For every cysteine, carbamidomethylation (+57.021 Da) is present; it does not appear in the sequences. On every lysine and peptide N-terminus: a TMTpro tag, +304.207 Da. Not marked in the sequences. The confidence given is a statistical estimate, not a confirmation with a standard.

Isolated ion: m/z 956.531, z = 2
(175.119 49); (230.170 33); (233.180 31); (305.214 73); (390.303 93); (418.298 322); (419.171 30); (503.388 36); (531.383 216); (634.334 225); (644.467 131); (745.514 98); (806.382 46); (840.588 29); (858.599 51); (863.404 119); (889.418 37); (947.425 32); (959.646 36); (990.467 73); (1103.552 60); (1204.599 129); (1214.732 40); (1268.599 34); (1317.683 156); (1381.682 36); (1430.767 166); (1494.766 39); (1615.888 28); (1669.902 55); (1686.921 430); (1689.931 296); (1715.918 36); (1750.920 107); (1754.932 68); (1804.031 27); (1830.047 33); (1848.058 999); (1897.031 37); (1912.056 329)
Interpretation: LILTLTM(ox)GDVVCTR, probability 0.99
PTMs: oxidation on M7
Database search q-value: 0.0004
From protein: Fatty acid-binding protein, heart (LOC103048837, A0A9F5MPM9)
Location: 114-127
Neutral mass: 1911.047 Da
Order not fixed by the main ion series: G8-D9, V10-T13
Labelled peaks:
(175.119 49) y1; (230.170 33) ?; (233.180 31) ?; (305.214 73) tag ion; (390.303 93) a1; (418.298 322) b1; (419.171 30) y3-17; (503.388 36) a2; (531.383 216) b2; (634.334 225) y5; (644.467 131) b3; (745.514 98) b4; (806.382 46) y7; (840.588 29) b5-18; (858.599 51) b5; (863.404 119) ?; (889.418 37) y8-64; (947.425 32) ?; (959.646 36) b6; (990.467 73) y9-64; (1103.552 60) y10-64; (1204.599 129) y11-64; (1214.732 40) b9-64; (1268.599 34) y11; (1317.683 156) y12-64; (1381.682 36) y12; (1430.767 166) y13-64; (1494.766 39) y13; (1615.888 28) ?; (1669.902 55) ?; (1686.921 430) ?; (1689.931 296) ?; (1715.918 36) ?; (1750.920 107) ?; (1754.932 68) ?; (1804.031 27) ?; (1830.047 33) ?; (1848.058 999) ?; (1897.031 37) ?; (1912.056 329) parent

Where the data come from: Organism: Python bivittatus. Sample conditions: material: heart ventricle tissue; mixed: pooled feeding timepoints (TMT multiplex). Peptides were produced with trypsin as the protease. MS instrument: Q Exactive HF-X. Fragment peaks have been charge-reduced to 1+ wherever their charge could be determined.